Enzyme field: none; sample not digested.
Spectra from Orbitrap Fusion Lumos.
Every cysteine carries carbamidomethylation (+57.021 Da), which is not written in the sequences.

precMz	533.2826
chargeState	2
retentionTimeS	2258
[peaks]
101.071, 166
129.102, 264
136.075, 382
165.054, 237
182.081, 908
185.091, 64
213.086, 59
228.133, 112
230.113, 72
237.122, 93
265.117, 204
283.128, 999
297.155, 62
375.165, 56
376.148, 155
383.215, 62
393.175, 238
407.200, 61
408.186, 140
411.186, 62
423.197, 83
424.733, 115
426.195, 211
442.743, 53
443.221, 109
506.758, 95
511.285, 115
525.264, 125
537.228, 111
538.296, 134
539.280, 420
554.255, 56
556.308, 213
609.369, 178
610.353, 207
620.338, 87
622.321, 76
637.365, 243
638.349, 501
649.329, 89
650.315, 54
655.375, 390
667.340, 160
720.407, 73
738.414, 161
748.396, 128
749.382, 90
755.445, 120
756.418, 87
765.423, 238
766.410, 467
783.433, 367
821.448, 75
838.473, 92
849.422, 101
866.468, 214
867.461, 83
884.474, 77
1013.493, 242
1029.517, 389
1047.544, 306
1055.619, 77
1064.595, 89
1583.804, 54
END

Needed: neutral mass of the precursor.
It comes to 1064.551 Da, via (m/z − 1.00728) × 2.

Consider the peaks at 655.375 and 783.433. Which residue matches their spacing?
Gap of 128.058 observed, consistent with residue mass 128.059 for glutamine (Q).

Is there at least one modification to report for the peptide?
No, none to report.

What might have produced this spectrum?
QGKEIVQTY, 0.99

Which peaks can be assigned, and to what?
{"y1": 182.081, "y2": 283.128, "y3": 411.186, "b4": 443.221, "b5": 556.308, "b6": 655.375, "b7": 783.433, "b8": 884.474, "b8^2": 442.743, "y2-18": 265.117, "y3-18": 393.175, "b3-17": 297.155, "b4-17": 426.195, "b5-18": 538.296, "b5-17": 539.280, "b6-18": 637.365, "b6-17": 638.349, "b7-18": 765.423, "b7-17": 766.410, "b7-18^2": 383.215, "b8-18": 866.468, "b8-17": 867.461, "a1": 101.071, "internal VQ": 228.133, "internal QT": 230.113, "immonium Y": 136.075}

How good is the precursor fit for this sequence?
The calculated m/z is 533.2824, so the error is +0.4 ppm.

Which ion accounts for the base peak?
The ion observed at m/z 283.128 is y2. It represents the last 2 residues (TY), charge 1+.